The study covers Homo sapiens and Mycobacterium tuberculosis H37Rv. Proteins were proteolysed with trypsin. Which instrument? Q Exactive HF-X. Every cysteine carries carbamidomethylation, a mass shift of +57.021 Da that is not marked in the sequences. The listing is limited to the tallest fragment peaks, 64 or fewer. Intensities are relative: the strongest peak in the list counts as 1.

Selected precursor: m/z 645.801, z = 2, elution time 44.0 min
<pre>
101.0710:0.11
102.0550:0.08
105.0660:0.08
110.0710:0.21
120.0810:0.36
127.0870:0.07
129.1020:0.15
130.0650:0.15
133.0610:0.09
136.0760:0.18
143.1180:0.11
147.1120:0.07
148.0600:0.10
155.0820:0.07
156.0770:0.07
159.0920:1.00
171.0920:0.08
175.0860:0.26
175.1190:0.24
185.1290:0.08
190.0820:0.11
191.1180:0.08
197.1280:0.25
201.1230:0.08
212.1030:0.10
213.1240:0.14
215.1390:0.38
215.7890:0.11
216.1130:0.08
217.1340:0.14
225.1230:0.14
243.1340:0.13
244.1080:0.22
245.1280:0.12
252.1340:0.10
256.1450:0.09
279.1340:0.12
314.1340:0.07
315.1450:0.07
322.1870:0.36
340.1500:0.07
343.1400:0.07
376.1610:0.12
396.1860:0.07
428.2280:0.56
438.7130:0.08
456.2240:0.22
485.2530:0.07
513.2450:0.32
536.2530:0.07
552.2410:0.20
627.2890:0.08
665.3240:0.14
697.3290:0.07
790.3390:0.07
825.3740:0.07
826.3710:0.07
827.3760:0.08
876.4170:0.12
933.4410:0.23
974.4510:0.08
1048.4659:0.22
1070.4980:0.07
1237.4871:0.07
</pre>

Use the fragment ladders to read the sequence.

Precursor neutral mass is 1289.587 Da (m/z 645.801, charge state 2+).

y ladder, starting at 19.018 for water plus a proton, read from the C-terminus:
y1 175.1190: +156.1012 = R
y2 322.1870: +147.0680 = F
y4 552.2410: +230.0540 = possibly D + D
y5 665.3240: +113.0830 = L/I
y7 876.4170: +211.0930 = a gap that could be N + P
y8 933.4410: +57.0240 = G
y9 1048.4659: +115.0249 = D
From the last y ion to the whole peptide (MH+): 242.13 = a gap that could be E + L/I, or K + N

Reading, N- to C-terminus: {242.13}DG{211.0930}L{230.0540}FR (unresolved stretches are given as masses). Each L may be isoleucine.

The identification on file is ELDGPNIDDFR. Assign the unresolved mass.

EL accounts for the 242.13 gap (calc. 242.127).
PN accounts for the 211.0930 gap (calc. 211.096).
DD accounts for the 230.0540 gap (calc. 230.054).
Its calculated mass is 1289.589 Da, and the precursor gives 1289.587.

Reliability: high, 99%
Interpreted peaks: 102.0550: a1, 120.0810: imm F, 175.1190: y1, 215.1390: a2, 225.1230: b2-H2O, 243.1340: b2, 322.1870: y2, 340.1500: b3-H2O, 438.7130: y7^2, 552.2410: y4, 665.3240: y5, 876.4170: y7, 933.4410: y8, 1048.4659: y9